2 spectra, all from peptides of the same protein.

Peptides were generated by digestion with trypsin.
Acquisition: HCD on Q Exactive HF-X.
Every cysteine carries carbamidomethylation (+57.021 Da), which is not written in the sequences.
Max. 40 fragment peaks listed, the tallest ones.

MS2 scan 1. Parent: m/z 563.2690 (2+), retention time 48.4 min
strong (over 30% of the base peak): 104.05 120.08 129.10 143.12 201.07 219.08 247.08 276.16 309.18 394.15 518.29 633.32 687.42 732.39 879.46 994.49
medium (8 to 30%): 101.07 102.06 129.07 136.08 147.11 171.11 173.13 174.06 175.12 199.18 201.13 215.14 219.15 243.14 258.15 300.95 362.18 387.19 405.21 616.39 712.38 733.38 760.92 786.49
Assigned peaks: [(147.11, "y1"), (276.16, "y2"), (405.21, "y3"), (518.29, "y4"), (633.32, "y5"), (732.39, "y6"), (879.46, "y7"), (994.49, "y8"), (247.08, "b2"), (394.15, "b3"), (129.10, "y1-18"), (258.15, "y2-18"), (387.19, "y3-18"), (219.08, "a2"), (215.14, "int. IE-28"), (243.14, "int. IE"), (362.18, "int. DFV"), (102.06, "imm(E)"), (104.05, "imm(M)"), (120.08, "imm(F)")]
Ranked matches:
  MDFVDIEEK [99%]

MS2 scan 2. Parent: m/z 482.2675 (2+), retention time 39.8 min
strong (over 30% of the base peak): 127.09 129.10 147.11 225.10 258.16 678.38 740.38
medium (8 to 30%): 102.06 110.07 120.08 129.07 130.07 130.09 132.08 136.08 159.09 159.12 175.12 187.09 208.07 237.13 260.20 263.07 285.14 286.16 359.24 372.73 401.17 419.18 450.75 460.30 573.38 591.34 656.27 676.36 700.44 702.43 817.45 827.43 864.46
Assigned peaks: [(147.11, "y1"), (260.20, "y2"), (591.34, "y5"), (678.38, "y6"), (864.46, "y7"), (286.16, "b2"), (129.10, "y1-18"), (130.09, "y1-17"), (258.16, "a2"), (102.06, "imm(E)"), (159.09, "imm(W)")]
Ranked matches:
  VWSTTELK [99%]
Apparently also in the isolation window: M(+15.99)DELTALR [z=2] - y1 175.12, b2 263.07, y3 359.24, y4 460.30, y5 573.38, y6 702.43, y7 817.45

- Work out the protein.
  cysteine-S-conjugate beta-lyase (RAK27_00025, A0AAW9JKG3, Carnobacterium maltaromaticum).

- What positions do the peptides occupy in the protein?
  MDFVDIEEK (149-157), VWSTTELK (178-185).

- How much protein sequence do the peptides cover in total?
  Sequence coverage: 17/390 residues, 4%.